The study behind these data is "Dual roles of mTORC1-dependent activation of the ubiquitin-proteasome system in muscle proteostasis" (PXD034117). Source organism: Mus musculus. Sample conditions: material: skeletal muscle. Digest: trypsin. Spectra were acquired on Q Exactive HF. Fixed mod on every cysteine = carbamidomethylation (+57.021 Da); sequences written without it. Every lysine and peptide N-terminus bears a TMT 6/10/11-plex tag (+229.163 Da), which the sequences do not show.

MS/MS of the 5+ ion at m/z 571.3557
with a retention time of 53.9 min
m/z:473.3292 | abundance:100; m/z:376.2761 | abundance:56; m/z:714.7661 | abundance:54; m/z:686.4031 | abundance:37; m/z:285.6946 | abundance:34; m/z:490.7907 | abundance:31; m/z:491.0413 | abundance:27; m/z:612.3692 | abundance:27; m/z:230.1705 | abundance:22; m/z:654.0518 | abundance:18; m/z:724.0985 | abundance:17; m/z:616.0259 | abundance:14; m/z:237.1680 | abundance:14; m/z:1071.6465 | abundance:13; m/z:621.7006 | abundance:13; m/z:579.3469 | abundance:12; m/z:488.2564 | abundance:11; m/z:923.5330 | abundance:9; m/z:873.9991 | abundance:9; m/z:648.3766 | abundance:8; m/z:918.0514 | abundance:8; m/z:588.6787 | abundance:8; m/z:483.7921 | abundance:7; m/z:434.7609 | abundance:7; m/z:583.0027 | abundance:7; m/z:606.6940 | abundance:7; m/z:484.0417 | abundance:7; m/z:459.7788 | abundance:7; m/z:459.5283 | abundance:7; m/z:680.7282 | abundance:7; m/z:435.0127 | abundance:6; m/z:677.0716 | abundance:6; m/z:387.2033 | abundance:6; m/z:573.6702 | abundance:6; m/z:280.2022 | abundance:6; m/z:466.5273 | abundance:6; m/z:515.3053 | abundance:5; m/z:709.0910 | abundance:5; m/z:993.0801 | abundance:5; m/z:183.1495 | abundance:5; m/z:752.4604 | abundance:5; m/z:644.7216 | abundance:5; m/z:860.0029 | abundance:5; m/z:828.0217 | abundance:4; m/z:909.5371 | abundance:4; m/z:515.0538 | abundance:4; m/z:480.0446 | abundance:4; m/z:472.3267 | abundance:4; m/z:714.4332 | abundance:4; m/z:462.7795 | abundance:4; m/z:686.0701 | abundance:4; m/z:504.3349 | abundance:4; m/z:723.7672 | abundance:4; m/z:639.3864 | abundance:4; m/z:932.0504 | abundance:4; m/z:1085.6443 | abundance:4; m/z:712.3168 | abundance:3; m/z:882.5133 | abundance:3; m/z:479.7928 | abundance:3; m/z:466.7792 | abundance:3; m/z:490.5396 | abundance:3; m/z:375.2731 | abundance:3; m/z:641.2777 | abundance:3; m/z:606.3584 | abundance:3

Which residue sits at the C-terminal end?
Lysine, K.

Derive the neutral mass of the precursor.
Subtract 1.00728 from the m/z and multiply the result by 5: 2851.742 Da.

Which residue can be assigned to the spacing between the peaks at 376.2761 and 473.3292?
Gap: 97.0531 | Match: proline (P) | Residue mass: 97.0528

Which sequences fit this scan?
EEERPKPSRPVVPPLIPPK
Confidence: firm, 99%

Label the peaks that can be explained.
230.1705 [cleaved tag]; 237.1680 [y2^2]; 285.6946 [y3^2]; 376.2761 [y1]; 387.2033 [b4^2]; 473.3292 [y2]; 488.2564 [b2]; 588.6787 [b11^3]; 621.7006 [b12^3]; 654.0518 [b13^3]; 686.4031 [b14^3]; 724.0985 [b15^3]; 873.9991 [b11-17^2]; 882.5133 [b11^2]; 923.5330 [b12-17^2]; 932.0504 [b12^2]; 1085.6443 [b15^2]

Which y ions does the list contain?
y1, y2 and y3.

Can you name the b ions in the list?
b2, b4, b11, b12, b13, b14 and b15.

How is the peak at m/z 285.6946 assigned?
Assignment for m/z 285.6946: y3^2, i.e. the last 3 residues (PPK), charge 2+.